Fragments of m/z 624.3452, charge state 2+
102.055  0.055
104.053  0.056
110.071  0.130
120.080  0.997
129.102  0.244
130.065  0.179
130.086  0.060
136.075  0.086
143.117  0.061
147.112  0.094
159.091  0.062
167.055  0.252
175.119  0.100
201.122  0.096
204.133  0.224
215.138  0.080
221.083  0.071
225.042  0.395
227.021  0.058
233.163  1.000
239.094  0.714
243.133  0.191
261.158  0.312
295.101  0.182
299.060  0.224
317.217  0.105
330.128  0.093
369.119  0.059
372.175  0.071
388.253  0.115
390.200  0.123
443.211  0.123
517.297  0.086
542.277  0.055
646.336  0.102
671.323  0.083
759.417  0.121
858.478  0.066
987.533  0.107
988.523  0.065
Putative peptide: FIEVLEEAIGK (0.99)
Modified residues: none | Elemental formula: C58H94N12O18 | Theoretical neutral mass: 1246.6809 Da | Bonds covered: 9 of 10 | Source protein: Putative 37.6 kDa protein in cld 5'region (NITMOv2_4523, A0A0K2GJV1) | Residues: 277-287 | Organism: Nitrospira moscoviensis
Peak annotations: a(2) (233.163); imm F (120.080); b(2) (261.158); y(1)-18 (129.102); y(2) (204.133); internal IE (243.133); internal LEEA (443.211); b(3) (390.200); y(7) (759.417); y(4) (388.253); y(9) (987.533); y(3) (317.217); y(6) (646.336); y(1) (147.112); internal EEA (330.128); y(5) (517.297); internal IE-28 (215.138); internal LEE (372.175); y(1)-17 (130.086); imm E (102.055)

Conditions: Origin (species): Nitrospira moscoviensis. Proteins were digested with trypsin. Data acquired on Q Exactive.